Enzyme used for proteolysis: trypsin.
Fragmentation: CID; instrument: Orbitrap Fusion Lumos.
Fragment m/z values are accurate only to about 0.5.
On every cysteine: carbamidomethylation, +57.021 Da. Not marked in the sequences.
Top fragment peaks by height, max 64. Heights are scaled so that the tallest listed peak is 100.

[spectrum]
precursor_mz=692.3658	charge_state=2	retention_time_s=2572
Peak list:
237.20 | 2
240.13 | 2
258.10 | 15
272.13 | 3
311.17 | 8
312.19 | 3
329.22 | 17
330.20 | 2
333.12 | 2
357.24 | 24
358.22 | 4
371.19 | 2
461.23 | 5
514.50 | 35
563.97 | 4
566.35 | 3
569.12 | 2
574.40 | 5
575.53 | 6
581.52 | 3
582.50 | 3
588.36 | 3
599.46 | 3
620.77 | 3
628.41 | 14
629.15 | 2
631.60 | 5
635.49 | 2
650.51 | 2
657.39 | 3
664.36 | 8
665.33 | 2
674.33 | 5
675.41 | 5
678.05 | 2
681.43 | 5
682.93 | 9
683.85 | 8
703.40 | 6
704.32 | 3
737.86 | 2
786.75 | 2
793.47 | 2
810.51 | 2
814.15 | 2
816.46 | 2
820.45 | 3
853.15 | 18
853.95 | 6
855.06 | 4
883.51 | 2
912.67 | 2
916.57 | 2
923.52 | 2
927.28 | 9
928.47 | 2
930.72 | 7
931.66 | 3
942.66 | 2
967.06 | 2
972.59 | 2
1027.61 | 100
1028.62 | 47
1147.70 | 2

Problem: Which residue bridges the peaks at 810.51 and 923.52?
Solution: The spacing comes out at 113.01. That corresponds to leucine or isoleucine (L/I), residue mass 113.08.

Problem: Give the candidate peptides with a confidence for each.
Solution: ADAVPNLEIQTGR
Reliability: 99%

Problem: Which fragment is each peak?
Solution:
240.13	b3-H2O
258.10	b3
329.22	a4
333.12	y3
357.24	b4
358.22	b4 iso1
461.23	y4
514.50	y9++
563.97	y10++
574.40	y5
599.46	y11++
664.36	b7-NH3
665.33	b7-NH3 iso1
681.43	b7
703.40	y6
704.32	y6 iso1
793.47	b8-NH3
810.51	b8
923.52	b9
1027.61	y9
1028.62	y9 iso1

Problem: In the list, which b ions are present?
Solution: b3, b4, b7, b8 and b9.

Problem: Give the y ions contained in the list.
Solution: y3, y4, y5, y6, y9, y10 and y11.

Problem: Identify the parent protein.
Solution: FeS assembly protein SufD (H641_00252, U1FGT6), residues 311 to 323; it is shared, with other genes numbering 1.

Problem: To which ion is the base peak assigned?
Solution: It is y9 at m/z 1027.61: the last 9 residues (PNLEIQTGR), charge 1+.